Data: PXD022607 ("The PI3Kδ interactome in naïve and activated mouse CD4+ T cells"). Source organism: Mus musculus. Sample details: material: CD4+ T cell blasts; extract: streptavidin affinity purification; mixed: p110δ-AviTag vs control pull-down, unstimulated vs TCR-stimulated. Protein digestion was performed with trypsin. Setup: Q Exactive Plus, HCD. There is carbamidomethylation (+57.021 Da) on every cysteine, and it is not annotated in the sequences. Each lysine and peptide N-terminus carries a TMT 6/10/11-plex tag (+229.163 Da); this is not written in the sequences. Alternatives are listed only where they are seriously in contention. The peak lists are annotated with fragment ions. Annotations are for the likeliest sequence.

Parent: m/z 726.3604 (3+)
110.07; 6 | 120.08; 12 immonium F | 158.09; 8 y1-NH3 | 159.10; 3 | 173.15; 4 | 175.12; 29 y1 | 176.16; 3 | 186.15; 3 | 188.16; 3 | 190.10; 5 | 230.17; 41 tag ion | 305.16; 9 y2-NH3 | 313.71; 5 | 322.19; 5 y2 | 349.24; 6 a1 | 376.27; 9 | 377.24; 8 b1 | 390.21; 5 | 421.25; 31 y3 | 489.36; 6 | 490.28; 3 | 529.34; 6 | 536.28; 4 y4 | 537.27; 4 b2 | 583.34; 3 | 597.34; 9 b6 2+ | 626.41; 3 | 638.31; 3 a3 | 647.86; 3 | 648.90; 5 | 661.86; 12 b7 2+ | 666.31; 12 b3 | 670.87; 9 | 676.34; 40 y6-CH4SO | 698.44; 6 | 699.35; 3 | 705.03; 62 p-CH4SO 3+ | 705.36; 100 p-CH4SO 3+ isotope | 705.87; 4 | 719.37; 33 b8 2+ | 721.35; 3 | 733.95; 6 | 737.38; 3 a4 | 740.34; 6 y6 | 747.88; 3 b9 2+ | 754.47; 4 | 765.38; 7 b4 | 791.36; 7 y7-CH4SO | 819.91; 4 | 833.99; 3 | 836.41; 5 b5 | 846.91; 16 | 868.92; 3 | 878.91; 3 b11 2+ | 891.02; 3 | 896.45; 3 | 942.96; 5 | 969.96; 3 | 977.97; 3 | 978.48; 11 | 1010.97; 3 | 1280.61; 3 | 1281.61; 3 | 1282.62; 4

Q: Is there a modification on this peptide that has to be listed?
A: Yes (deamidation on N8 and oxidation on M10).

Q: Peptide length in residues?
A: The peptide is 14 residues long.

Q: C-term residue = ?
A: Arginine, written R.

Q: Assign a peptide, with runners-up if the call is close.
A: FCEVAKEN(deam)GM(ox)DVFR
Est. probability: 99%

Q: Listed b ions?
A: b1, b2, b3, b4, b5, b6, b7, b8, b9 and b11.